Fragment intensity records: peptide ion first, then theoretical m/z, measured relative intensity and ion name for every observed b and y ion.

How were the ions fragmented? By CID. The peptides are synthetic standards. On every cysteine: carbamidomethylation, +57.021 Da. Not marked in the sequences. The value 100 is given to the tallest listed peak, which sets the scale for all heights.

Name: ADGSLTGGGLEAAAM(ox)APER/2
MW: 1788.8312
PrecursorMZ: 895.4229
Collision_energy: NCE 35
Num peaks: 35
401.214 46 y3
444.209 3 b5
472.251 52 y4
481.224 2 y9++
545.257 6 b6
566.277 7 y11++
594.788 1 y12++
602.278 6 b7
619.287 46 y5
623.298 4 y13++
659.299 4 b8
673.822 7 y14++
690.324 84 y6
716.321 8 b9
730.364 17 y15++
761.361 79 y7
773.880 6 y16++
802.391 17 y17++
829.405 19 b10
832.398 78 y8
859.904 5 y18++
958.448 25 b11
961.441 87 y9
1029.485 24 b12
1074.525 24 y10
1100.522 28 b13
1131.546 35 y11
1171.559 18 b14
1188.568 43 y12
1245.589 100 y13
1318.594 29 b15
1346.637 62 y14
1389.631 34 b16
1459.721 4 y15
1615.727 7 b18

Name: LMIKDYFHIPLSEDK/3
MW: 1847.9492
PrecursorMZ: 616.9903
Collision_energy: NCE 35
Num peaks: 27
245.132 7 b2
262.140 6 y2
344.679 4 y6++
358.216 1 b3
401.221 2 y7++
469.751 4 y8++
478.214 3 y4
524.768 75 b8++
543.285 1 y9++
581.310 50 b9++
591.298 2 y5
601.338 5 b5
624.817 3 y10++
682.330 5 y11++
686.378 1 b11++
688.351 100 y6
729.894 2 b12++
746.378 8 y12++
794.416 16 b13++
801.435 11 y7
802.920 16 y13++
851.929 6 b14++
868.440 2 y14++
911.470 7 b7
938.494 2 y8
1048.528 6 b8
1161.613 4 b9

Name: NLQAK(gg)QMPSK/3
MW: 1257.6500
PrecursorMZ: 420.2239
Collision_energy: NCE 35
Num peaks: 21
147.113 4 y1
166.102 1 y3++
228.134 34 b2
231.623 2 y4++
234.145 5 y2
295.652 10 y5++
331.198 100 y3
335.188 26 b5++
356.193 24 b3
399.217 22 b6++
427.230 26 b4
452.239 55 y7++
462.238 48 y4
464.737 21 b7++
513.263 3 b8++
516.269 88 y8++
556.779 13 b9++
572.811 48 y9++
590.297 61 y5
669.368 5 b5
797.426 2 b6

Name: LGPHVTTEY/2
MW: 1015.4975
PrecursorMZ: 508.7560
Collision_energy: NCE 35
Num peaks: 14
182.081 35 y1
203.116 1 b4++
311.124 5 y2
353.698 2 b7++
405.224 6 b4
412.171 5 y3
418.219 47 b8++
423.703 2 y7++
513.219 2 y4
605.341 10 b6
612.288 3 y5
706.388 19 b7
835.431 100 b8
846.399 2 y7

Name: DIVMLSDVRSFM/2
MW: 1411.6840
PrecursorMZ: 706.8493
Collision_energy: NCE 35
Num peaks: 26
229.118 9 b2
297.127 8 y2
328.187 23 b3
384.159 10 y3
459.227 25 b4
477.739 1 y8++
515.273 9 b9++
540.260 54 y4
543.260 6 y9++
558.790 14 b10++
572.311 100 b5
592.794 33 y10++
632.324 49 b11++
639.328 24 y5
649.336 2 y11++
659.343 23 b6
754.355 39 y6
774.370 11 b7
841.387 93 y7
873.439 33 b8
954.471 43 y8
1029.540 44 b9
1085.512 36 y9
1116.572 32 b10
1184.580 7 y10
1263.640 29 b11

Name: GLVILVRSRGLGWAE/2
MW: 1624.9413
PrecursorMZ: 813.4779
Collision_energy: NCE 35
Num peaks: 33
270.181 11 b3
376.263 5 b7++
383.265 12 b4
405.177 2 y3
462.198 3 y4
496.349 9 b5
497.830 11 b9++
516.273 3 y9++
526.340 6 b10++
565.807 3 y10++
575.282 2 y5
582.882 5 b11++
595.418 5 b6
611.393 12 b12++
622.349 6 y11++
632.304 7 y6
678.891 11 y12++
704.433 20 b13++
728.425 10 y13++
739.951 100 b14++
751.519 20 b7
784.967 19 y14++
788.405 11 y7
838.551 4 b8
875.437 40 y8
994.652 15 b9
1031.538 4 y9
1051.673 3 b10
1130.607 5 y10
1164.758 1 b11
1221.779 3 b12
1243.691 2 y11
1356.775 2 y12

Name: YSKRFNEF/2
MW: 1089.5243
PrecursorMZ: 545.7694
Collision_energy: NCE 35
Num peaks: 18
166.086 8 y1
251.103 16 b2
295.129 3 y2
341.687 2 b5++
379.198 3 b3
398.709 15 b6++
409.172 3 y3
420.722 36 y6++
463.230 100 b7++
464.238 49 y7++
535.299 13 b4
556.240 5 y4
682.367 11 b5
712.341 27 y5
796.410 23 b6
840.436 26 y6
925.453 8 b7
927.468 11 y7

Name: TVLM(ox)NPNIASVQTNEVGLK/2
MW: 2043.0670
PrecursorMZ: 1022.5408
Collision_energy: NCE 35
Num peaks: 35
314.207 1 b3
317.218 8 y3
416.287 9 y4
461.243 9 b4
494.277 3 y9++
545.329 5 y5
575.286 15 b5
659.372 9 y6
672.339 2 b6
735.402 5 y14++
760.420 26 y7
786.381 8 b7
792.423 4 y15++
865.941 15 y16++
888.479 64 y8
899.466 41 b8
922.483 62 y17++
970.503 26 b9
987.547 28 y9
1057.535 8 b10
1074.579 74 y10
1145.616 100 y11
1156.603 19 b11
1258.700 13 y12
1284.662 10 b12
1372.743 6 y13
1385.709 4 b13
1469.796 70 y14
1499.752 3 b14
1583.839 26 y15
1628.795 3 b15
1727.863 9 b16
1730.874 2 y16
1784.885 2 b17
1897.969 4 b18

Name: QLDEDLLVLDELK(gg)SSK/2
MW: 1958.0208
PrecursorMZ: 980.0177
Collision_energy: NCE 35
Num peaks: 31
321.177 12 y3
357.177 1 b3
486.219 2 b4
563.315 18 y4
566.814 3 y9++
601.246 3 b5
676.399 11 y5
679.898 10 y11++
714.330 6 b6
737.412 5 y12++
801.933 4 y13++
805.441 28 y6
827.415 11 b7
859.446 6 y14++
863.449 1 b14++
906.965 2 b15++
915.988 3 y15++
920.468 56 y7
926.483 14 b8
1033.552 100 y8
1039.567 7 b9
1132.621 67 y9
1154.594 3 b10
1245.705 30 y10
1283.637 3 b11
1358.789 12 y11
1396.721 3 b12
1473.816 4 y12
1602.859 3 y13
1638.859 5 b13
1717.885 3 y14